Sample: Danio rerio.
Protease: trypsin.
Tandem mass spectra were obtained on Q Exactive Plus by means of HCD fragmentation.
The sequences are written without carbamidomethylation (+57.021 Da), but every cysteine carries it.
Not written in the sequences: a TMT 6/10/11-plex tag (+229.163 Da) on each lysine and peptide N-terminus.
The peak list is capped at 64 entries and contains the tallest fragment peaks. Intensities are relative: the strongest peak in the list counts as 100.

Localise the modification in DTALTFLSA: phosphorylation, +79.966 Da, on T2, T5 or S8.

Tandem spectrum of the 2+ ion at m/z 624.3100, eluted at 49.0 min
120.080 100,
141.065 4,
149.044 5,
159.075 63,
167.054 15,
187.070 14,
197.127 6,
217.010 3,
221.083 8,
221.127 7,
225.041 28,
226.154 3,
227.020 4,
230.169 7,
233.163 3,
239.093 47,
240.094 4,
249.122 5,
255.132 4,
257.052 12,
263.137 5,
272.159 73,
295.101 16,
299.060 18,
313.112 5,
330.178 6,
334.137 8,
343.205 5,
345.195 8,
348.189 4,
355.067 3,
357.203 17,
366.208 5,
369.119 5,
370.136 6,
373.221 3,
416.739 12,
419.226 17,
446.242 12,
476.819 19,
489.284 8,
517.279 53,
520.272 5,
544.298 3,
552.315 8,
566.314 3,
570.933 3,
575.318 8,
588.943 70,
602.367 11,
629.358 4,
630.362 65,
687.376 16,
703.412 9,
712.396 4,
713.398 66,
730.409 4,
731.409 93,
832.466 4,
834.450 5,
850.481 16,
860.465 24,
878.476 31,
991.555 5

The observation of y2 at 257.052, b5 at 731.409 and b6 at 878.476 is consistent with S8 and inconsistent with T5. Localization to S8 is in line with b3 at 517.279, b4 at 630.362 and b5 at 731.409; localization to T2 is not. The peptide is DTALTFLS[Phospho]A, with the modification on S8.

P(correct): 0.99
Matched peaks: 257.052: y2; 370.136: y3; 345.195: b1; 446.242: b2; 517.279: b3; 630.362: b4; 731.409: b5; 878.476: b6; 991.555: b7; 159.075: y2-H3PO4; 272.159: y3-H3PO4; 419.226: y4-H3PO4; 520.272: y5-H3PO4; 713.398: b5-H2O; 860.465: b6-H2O; 489.284: a3; 602.367: a4; 703.412: a5; 850.481: a6; 575.318: p-H3PO4(2+); 221.127: internal TF-CO; 249.122: internal TF; 120.080: imm(F); 230.169: intact tag